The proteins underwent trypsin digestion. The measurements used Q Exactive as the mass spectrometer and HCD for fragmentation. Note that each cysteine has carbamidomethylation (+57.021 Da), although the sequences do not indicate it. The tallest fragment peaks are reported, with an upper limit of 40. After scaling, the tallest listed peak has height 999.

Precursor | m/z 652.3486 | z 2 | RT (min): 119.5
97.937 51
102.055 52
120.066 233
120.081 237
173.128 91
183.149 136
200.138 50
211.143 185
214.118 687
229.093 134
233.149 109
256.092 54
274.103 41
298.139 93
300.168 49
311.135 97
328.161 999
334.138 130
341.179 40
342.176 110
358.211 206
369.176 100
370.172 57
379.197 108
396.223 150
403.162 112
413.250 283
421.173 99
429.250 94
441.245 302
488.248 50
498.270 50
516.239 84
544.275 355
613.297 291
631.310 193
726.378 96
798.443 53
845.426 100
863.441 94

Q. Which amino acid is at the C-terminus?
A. Residue: threonine (T).

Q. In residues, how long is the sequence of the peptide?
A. The peptide has 12 residues.

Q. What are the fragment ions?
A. y1 120.066; y2 233.149; b2 214.118; b3 328.161; b4 441.245; b7 798.443; y1-H2O 102.055; b3-NH3 311.135; a3 300.168; a4 413.250; internal-IP-CO 183.149; internal-IP 211.143; internal-NN 229.093; internal-ADS-H2O 256.092; internal-ADS 274.103; internal-FAD 334.138; internal-NNI 342.176; internal-PIF 358.211; internal-FADS 421.173; internal-PIFA 429.250; internal-PIFAD 544.275; internal-PIFADS 631.310; Imm-F 120.081

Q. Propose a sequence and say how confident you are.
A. VNNIPIFADSIT (0.99)

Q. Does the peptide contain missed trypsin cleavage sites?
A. None present.

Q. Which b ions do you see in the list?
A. b2, b3, b4 and b7.

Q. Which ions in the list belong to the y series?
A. y1 and y2.